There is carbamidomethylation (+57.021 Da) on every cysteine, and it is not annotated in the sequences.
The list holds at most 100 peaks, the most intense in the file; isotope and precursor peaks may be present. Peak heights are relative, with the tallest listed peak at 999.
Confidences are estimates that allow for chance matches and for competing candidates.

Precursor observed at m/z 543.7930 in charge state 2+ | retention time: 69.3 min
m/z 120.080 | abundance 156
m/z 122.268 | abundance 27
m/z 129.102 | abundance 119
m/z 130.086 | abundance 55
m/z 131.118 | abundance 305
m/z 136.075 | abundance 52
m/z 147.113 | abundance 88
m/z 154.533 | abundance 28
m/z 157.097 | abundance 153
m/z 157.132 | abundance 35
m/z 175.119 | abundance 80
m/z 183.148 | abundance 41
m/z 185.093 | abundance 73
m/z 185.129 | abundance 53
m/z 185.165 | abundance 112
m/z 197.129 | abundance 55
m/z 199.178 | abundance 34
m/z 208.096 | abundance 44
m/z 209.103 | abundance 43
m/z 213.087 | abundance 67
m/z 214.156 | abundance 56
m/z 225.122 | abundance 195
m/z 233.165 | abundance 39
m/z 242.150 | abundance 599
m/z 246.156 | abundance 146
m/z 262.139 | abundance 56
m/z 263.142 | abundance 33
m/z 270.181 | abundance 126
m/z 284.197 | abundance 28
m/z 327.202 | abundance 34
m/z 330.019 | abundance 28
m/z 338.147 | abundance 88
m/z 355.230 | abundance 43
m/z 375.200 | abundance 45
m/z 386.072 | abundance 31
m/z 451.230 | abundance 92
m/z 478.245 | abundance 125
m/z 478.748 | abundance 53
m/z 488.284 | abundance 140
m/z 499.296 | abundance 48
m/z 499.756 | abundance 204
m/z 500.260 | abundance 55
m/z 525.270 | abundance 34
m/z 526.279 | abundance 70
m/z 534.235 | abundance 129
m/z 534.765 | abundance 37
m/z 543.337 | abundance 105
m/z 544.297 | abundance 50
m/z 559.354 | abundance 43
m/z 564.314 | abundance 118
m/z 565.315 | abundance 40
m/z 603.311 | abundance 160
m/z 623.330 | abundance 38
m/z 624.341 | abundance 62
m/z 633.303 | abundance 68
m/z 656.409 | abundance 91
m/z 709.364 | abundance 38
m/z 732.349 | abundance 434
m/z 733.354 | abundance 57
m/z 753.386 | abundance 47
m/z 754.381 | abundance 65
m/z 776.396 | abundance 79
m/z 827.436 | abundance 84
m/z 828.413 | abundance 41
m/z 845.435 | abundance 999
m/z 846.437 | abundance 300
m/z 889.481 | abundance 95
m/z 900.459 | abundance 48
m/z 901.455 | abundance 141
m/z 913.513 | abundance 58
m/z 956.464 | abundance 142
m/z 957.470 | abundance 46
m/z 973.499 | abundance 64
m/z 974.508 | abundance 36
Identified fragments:
175.119,y1 +R
246.156,y2 +A
375.200,y3 +E
488.284,y4 +L
603.311,y5 +D
732.349,y6 +E
845.435,y7 +I
973.499,y8 +Q
242.150,b2 +LQ
355.230,b3 +I
827.436,y7-H2O
828.413,y7-NH3
956.464,y8-NH3
478.245,y8-H2O 2+
225.122,b2-NH3
214.156,a2
478.748,y8-H2O 2+ 13C
733.354,y6 13C
846.437,y7 13C
957.470,y8-NH3 13C
974.508,y8 13C
Assignment: LQIEDLEAR
Conf.: 0.99
Mods: none | Theoretical neutral mass: 1085.5717 Da | Error: -0.2 ppm | Matched intensity: 50% | Order not shown by the fragments: none

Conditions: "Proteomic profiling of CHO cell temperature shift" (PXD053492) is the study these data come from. The specimen is from Cricetulus griseus. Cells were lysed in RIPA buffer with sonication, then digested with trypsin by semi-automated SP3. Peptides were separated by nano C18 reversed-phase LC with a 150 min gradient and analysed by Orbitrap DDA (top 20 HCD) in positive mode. Conditions of this sample: strain: CHO-K1 (monoclonal antibody producing); material: cells; medium: SFM-II; treatment: 37 °C (no shift). Proteolytic enzyme: trypsin. Which instrument and fragmentation? Orbitrap Eclipse and HCD.